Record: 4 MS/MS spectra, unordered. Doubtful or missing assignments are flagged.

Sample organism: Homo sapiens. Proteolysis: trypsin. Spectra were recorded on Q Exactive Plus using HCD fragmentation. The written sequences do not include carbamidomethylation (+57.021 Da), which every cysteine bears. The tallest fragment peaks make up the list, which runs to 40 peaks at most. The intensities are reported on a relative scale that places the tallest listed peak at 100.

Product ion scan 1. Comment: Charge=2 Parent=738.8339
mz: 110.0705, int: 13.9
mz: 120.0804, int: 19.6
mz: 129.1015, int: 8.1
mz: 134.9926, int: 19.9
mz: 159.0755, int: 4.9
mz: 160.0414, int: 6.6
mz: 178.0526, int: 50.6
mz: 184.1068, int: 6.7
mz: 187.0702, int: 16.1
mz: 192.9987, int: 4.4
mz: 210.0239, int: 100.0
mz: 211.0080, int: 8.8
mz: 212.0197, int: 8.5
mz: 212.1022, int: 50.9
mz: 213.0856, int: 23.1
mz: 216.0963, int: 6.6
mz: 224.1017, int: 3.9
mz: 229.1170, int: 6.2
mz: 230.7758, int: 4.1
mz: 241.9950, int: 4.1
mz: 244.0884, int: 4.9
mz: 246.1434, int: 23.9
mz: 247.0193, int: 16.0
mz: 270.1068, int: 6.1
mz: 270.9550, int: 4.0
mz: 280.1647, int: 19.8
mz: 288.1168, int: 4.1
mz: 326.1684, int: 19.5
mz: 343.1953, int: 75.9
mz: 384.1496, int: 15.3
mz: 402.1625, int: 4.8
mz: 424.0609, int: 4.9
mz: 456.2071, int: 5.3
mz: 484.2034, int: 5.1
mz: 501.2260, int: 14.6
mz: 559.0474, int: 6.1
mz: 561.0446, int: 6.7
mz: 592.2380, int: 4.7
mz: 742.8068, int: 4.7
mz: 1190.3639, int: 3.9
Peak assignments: y3 at 343.20 | y2 at 246.14 | immonium F at 120.08 | y3-NH3 at 326.17 | b2 at 187.07 | b4-H2O at 384.15 | b5 at 501.23 | y2-NH3 at 229.12 | b3-H2O at 270.11 | b5-NH3 at 484.20 | a2 at 159.08 | b4 at 402.16 | b3 at 288.12
Top hit: DATNVGDEGGFAPNI
Estimated probability: 0.90

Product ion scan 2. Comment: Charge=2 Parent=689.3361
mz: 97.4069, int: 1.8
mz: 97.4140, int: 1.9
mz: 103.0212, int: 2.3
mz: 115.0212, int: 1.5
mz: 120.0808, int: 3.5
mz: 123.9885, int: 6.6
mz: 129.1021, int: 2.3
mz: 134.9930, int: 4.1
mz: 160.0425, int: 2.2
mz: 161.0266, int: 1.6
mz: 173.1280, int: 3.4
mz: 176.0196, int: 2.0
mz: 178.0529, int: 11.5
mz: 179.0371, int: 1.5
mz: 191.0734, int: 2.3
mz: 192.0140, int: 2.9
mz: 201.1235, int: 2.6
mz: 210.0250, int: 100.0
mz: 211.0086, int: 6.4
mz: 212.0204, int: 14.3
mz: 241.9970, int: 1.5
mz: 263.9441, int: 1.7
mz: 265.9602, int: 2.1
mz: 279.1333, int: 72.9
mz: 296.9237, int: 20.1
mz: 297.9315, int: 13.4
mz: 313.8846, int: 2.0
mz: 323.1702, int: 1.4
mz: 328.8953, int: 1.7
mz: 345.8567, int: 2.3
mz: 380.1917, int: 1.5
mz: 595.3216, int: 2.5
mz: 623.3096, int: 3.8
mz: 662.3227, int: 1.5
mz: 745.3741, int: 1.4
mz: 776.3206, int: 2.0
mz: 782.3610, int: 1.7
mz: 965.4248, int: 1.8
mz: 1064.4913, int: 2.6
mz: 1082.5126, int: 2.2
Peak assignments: y6 at 623.31
Top hit: VDINTPDVDVHGP
Estimated probability: 0.60

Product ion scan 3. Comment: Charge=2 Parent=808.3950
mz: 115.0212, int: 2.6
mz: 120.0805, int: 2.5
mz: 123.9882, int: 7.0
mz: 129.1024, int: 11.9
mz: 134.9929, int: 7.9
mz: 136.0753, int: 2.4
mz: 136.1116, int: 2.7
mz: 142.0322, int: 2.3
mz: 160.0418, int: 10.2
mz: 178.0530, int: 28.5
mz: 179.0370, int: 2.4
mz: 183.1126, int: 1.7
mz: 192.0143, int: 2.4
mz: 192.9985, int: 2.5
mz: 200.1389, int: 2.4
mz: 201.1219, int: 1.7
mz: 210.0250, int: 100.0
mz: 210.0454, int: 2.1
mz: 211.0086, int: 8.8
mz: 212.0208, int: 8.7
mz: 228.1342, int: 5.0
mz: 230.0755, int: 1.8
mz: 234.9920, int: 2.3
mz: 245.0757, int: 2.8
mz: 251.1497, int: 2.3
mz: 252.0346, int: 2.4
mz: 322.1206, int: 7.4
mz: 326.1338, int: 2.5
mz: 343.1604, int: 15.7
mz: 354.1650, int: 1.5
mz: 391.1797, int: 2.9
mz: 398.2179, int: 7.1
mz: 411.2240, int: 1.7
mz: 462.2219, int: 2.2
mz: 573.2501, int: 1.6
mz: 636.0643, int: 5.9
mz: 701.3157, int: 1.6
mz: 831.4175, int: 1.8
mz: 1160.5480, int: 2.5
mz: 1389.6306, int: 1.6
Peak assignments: b3 at 343.16 | b2 at 228.13 | y3 at 391.18 | y2-H2O at 245.08 | b3-NH3 at 326.13 | y10 at 1160.55 | a2 at 200.14 | y4 at 462.22 | y7 at 831.42 | y6-NH3 at 701.32 | y5-NH3 at 573.25
Top hit: LNDLEEALQQAKED
Estimated probability: 0.90

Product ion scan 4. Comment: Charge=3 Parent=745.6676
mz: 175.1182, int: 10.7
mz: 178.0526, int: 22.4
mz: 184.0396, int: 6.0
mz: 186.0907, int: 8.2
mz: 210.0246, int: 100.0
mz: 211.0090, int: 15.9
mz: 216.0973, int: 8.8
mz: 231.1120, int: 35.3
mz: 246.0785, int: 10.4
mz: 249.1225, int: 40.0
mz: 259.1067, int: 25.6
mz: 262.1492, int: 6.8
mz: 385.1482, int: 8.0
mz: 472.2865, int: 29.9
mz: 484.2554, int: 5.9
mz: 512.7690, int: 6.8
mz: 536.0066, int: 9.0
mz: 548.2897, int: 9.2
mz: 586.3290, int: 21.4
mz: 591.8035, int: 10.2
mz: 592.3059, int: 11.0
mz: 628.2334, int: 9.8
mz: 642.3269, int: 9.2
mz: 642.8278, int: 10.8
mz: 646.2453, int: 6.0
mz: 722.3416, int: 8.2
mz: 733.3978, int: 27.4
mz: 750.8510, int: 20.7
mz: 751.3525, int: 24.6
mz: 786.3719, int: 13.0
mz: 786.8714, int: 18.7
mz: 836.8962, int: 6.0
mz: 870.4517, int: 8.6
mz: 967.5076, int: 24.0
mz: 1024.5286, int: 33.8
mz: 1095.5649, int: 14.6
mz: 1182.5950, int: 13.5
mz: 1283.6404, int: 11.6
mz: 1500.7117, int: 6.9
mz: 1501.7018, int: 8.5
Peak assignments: a2 at 249.12 | y9 at 1024.53 | y4 at 472.29 | y6 at 733.40 | b2-H2O at 259.11 | y14^2+ 13C at 751.35 | y8 at 967.51 | y5 at 586.33 | y14^2+ at 750.85 | y15^2+ 13C at 786.87 | y10 at 1095.56 | y11 at 1182.60 | y15^2+ at 786.37 | y12 at 1283.64 | y11^2+ 13C at 592.31 | y12^2+ 13C at 642.83 | y1 at 175.12 | y11^2+ at 591.80 | y10^2+ at 548.29 | y12^2+ at 642.33 | internal-NT at 216.10 | y7 at 870.45 | y13^2+ at 722.34 | y9^2+ at 512.77 | y2 at 262.15 | b6-H2O at 646.25 | y16^2+ at 836.90 | y8^2+ at 484.26
Top hit: EFGDNTAGCTSAGPHFNPLSR
Estimated probability: 0.99